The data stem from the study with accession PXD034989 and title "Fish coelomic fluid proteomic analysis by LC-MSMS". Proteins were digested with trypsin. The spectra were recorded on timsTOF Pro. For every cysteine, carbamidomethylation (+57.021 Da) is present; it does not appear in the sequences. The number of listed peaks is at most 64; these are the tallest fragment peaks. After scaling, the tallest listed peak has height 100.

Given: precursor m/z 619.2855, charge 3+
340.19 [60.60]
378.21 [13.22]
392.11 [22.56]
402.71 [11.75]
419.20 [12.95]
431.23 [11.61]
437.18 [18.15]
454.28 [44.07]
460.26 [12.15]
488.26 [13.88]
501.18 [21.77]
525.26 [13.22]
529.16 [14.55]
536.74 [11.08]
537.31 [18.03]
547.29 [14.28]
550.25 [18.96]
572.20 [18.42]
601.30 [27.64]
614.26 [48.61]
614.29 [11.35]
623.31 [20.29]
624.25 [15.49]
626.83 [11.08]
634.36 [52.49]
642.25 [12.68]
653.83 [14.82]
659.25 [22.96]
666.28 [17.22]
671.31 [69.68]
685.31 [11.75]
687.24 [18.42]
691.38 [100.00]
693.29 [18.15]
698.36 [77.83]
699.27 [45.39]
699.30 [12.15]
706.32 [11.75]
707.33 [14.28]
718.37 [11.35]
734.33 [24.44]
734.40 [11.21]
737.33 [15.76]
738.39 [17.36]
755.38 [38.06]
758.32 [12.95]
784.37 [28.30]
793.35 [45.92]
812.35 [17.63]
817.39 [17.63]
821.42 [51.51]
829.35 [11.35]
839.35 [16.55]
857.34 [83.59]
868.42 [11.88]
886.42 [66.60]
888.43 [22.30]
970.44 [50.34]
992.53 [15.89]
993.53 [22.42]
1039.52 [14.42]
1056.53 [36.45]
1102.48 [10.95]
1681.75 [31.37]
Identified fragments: {"y7-CH4SO": 691.38, "b8": 857.34, "y6": 698.36, "y8": 886.42, "y6-CH4SO": 634.36, "b9": 970.44, "y4": 454.28, "y7": 755.38, "y10": 1056.53, "y5": 601.30, "a6": 659.25, "int(DM(ox)E)": 392.11, "b6": 687.24, "y5-CH4SO": 537.31, "b8-H2O": 839.35, "y10-CH4SO": 992.53, "y12^2": 653.83, "int(DM(ox)EH)": 529.16, "y10-NH3": 1039.52, "b14^2": 758.32, "y13^2": 718.37}
Candidates:
* SADM(ox)EHLGIMGPM(ox)IHGK (prob. 0.99)
Mods: oxidation on M4 and oxidation on M13
Molecular formula: C77H126N22O25S3
Monoisotopic mass: 1854.8427 Da
Precursor error: -4.3 ppm
Intensity explained: 45%
Measured neutral mass: 1854.835 Da